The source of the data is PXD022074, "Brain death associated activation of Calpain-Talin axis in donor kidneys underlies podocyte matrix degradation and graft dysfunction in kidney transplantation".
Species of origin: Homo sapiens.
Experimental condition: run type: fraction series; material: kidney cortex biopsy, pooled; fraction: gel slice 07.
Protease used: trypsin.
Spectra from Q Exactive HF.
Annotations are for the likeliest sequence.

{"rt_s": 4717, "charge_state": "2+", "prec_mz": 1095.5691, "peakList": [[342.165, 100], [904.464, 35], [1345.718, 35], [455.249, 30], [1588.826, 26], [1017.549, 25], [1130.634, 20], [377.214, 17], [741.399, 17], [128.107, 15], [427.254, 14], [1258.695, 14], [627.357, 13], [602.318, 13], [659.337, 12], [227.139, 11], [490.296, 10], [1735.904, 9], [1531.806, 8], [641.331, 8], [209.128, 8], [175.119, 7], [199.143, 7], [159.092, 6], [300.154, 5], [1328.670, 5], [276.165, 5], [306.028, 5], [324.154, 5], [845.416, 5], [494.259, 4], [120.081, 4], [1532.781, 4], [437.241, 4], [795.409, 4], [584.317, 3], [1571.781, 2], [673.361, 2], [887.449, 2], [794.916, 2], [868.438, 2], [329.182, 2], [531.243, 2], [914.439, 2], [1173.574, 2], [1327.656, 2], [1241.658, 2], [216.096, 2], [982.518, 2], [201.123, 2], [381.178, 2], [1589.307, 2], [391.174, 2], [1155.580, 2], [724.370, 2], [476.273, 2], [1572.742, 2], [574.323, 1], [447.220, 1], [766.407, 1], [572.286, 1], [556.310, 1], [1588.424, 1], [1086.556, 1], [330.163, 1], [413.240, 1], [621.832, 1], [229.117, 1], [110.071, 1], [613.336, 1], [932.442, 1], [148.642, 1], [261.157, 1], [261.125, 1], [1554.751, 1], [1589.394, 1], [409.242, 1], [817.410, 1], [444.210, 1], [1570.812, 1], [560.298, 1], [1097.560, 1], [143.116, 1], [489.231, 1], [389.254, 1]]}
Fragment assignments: {"y1 +R": 175.119, "y2 +T": 276.165, "y3 +T": 377.214, "y4 +I": 490.296, "y5 +H": 627.357, "y6 +N": 741.399, "y7 +Y": 904.464, "y8 +I": 1017.549, "y9 +L": 1130.634, "y10 +Q": 1258.695, "y11 +S": 1345.718, "y11^2": 673.361, "y12 +W": 1531.806, "y12^2": 766.407, "y13 +G": 1588.826, "y13^2": 794.916, "y14 +F": 1735.904, "y14^2": 868.438, "y16^2 +DL": 982.518, "b2 +(+42.01)-LA": 227.139, "b3 +D": 342.165, "b4 +L": 455.249, "b5 +F": 602.318, "b6 +G": 659.337, "b7 +W": 845.416, "b8 +S": 932.442, "b10 +QL": 1173.574, "y6-NH3": 724.370, "y7-NH3": 887.449, "y10-NH3": 1241.658, "y13-H2O": 1570.812, "y13-NH3": 1571.781, "b2-H2O": 209.128, "b3-H2O": 324.154, "b4-H2O": 437.241, "b5-H2O": 584.317, "b6-H2O": 641.331, "b8-H2O": 914.439, "b10-H2O": 1155.580, "a1": 128.107, "a2": 199.143, "a4": 427.254, "a5": 574.323, "precursor-H2O^2": 1086.556, "int DL-CO": 201.123, "int SQ": 216.096, "int DL": 229.117, "int LF": 261.157, "int ADL": 300.154, "int SQL": 329.182, "int FGW": 391.174, "int ADLF": 447.220, "imm(H)": 110.071, "imm(F)": 120.081, "imm(W)": 159.092}
Top candidate: (+42.01)-LADLFGWSQLIYNHITTR (prob. 80%)